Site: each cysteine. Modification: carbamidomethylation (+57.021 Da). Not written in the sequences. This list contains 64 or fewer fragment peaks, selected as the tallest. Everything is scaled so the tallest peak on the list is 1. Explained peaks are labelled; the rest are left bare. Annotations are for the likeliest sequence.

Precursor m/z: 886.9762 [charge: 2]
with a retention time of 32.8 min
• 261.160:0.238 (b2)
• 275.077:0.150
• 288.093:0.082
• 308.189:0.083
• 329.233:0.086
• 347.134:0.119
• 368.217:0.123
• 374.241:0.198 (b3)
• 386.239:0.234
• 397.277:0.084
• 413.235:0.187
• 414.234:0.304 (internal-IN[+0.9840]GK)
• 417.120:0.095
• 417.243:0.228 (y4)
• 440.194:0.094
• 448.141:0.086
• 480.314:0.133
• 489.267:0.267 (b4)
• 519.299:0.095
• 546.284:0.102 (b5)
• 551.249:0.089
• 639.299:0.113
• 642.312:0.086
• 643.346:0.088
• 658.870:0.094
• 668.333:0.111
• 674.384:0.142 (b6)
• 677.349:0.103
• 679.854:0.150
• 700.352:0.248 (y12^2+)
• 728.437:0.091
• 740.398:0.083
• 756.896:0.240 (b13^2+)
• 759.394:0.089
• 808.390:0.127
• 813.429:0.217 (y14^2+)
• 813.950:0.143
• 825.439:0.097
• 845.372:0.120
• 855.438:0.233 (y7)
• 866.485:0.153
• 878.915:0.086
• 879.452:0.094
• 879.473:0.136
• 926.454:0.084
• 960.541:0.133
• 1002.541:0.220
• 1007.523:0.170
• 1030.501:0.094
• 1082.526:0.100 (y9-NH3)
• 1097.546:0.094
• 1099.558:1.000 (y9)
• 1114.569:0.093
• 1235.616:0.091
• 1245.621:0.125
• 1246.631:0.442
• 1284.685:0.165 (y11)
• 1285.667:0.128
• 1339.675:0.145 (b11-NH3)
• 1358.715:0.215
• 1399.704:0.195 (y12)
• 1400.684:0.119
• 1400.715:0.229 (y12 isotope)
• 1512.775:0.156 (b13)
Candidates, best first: {"FLIN[+0.9840]GKPFYFQGVNK": "near certain, 99%"}
Modified residues: deamidation on N4
Formula: C87H125N19O21
Precursor mass error: +4.6 ppm
Bonds covered: 9 of 14
Protein: Beta-glucuronidase (Gusb, P12265)
Species: Mus musculus
Stretches of unproven order: P7-F8, Y9-Q11, G12-V13, N14-K15

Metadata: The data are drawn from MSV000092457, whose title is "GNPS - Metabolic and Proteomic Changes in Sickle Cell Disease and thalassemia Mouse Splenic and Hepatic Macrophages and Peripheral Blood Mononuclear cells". Organism of origin: Mus musculus. The protein sample was treated with trypsin for digestion. Note that the instrument was timsTOF Pro 2.